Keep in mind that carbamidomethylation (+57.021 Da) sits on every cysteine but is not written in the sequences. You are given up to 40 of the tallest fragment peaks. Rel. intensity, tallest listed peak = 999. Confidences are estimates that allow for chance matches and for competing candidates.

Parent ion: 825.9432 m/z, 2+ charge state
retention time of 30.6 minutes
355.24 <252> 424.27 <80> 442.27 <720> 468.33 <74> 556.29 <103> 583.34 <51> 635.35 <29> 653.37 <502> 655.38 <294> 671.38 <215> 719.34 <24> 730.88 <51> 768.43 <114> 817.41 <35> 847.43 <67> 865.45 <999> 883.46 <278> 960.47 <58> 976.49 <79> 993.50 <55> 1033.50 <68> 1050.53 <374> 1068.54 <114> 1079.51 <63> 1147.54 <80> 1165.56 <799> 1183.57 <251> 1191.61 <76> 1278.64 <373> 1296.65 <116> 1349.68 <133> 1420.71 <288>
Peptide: LVAAIDGQPDP[Oxidation]GGPTVK - very low; LVAAIDGQPDPGGP[Oxidation]TVK - very low
These differ only in where the modification sits.
Fragment ions (best match): 865.45 [y9-H2O], 1165.56 [y12-H2O], 653.37 [y7-H2O], 1050.53 [y11-H2O], 1278.64 [y13-H2O], 1420.71 [y15-H2O], 883.46 [y9], 355.24 [b4], 1183.57 [y12], 671.38 [y7], 1349.68 [y14-H2O], 1296.65 [y13], 1068.54 [y11], 768.43 [b8], 993.50 [y10-H2O], 583.34 [b6]

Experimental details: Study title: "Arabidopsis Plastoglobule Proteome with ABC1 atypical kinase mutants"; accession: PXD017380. Species sampled: Arabidopsis thaliana. Sample conditions: strain: Col-0; time: 2.5 weeks growth; medium: soil, 16 hour photoperiod. enzyme=trypsin. MS/MS acquired on Q Exactive.